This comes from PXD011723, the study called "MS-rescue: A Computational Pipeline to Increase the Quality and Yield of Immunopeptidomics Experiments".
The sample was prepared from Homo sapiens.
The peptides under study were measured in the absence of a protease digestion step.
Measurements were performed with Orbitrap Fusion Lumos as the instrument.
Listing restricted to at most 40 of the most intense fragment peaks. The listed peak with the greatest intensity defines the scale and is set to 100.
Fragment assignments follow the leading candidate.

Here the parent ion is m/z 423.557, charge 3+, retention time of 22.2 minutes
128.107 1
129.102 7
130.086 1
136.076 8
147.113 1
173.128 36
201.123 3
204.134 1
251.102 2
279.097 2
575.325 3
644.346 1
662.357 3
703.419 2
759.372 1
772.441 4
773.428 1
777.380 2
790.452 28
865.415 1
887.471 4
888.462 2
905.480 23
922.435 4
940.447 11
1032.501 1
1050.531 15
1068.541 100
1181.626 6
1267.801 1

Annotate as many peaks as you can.
129.102: y1-18
130.086: y1-17
136.076: immonium Y
147.113: y1
173.128: a2
201.123: b2
204.134: y2
251.102: internal-YD-28
279.097: internal-YD
575.325: y5
703.419: y6
772.441: y7-18
773.428: y7-17
790.452: y7
887.471: y8-18
905.480: y8
1050.531: y9-18
1068.541: y9
1181.626: y10

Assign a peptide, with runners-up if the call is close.
SIYDSKRQSGK (prob. 99%)

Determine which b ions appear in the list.
b2.